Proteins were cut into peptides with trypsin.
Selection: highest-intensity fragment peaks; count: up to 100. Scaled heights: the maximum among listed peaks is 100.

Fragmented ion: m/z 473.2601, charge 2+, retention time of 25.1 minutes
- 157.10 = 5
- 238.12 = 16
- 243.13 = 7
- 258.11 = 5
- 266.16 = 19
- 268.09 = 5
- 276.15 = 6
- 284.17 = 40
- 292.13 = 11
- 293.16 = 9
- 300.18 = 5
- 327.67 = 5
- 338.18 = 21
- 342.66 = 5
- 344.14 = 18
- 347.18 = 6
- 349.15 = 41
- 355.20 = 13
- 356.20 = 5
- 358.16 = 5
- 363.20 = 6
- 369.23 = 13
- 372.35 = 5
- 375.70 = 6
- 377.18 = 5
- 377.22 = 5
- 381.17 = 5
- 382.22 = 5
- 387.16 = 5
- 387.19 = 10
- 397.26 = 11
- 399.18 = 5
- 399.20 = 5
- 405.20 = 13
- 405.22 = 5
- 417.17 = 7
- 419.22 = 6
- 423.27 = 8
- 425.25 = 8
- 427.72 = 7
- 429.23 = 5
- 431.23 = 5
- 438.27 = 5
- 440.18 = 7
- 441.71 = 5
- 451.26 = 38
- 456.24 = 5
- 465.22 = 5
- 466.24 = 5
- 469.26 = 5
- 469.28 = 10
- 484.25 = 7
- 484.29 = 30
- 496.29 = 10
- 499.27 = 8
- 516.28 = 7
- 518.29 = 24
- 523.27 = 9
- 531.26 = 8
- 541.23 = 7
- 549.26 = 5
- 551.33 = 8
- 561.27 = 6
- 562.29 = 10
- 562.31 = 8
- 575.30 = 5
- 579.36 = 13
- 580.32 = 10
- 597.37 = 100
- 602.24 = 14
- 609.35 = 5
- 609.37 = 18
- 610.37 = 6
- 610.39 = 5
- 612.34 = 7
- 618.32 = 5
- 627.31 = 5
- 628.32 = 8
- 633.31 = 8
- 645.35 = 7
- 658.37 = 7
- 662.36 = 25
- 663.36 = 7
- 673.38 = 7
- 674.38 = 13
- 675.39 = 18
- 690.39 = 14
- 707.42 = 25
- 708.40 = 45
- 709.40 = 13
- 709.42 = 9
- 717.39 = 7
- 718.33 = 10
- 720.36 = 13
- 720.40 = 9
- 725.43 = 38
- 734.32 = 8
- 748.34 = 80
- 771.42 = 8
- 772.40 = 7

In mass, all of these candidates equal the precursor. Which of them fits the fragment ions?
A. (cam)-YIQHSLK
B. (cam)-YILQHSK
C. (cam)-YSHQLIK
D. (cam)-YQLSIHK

The answer is (cam)-YQLSIHK, option D. How many b and y ions match? 3 for A, 3 for B, 1 for C and 8 for D.

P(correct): 0.85
Peak assignments:
* 284.17 = y2
* 397.26 = y3
* 484.29 = y4
* 597.37 = y5
* 725.43 = y6
* 349.15 = b2
* 549.26 = b4
* 662.36 = b5
* 266.16 = y2-H2O
* 579.36 = y5-H2O
* 707.42 = y6-H2O
* 708.40 = y6-NH3
* 531.26 = b4-H2O
* 338.18 = SIH internal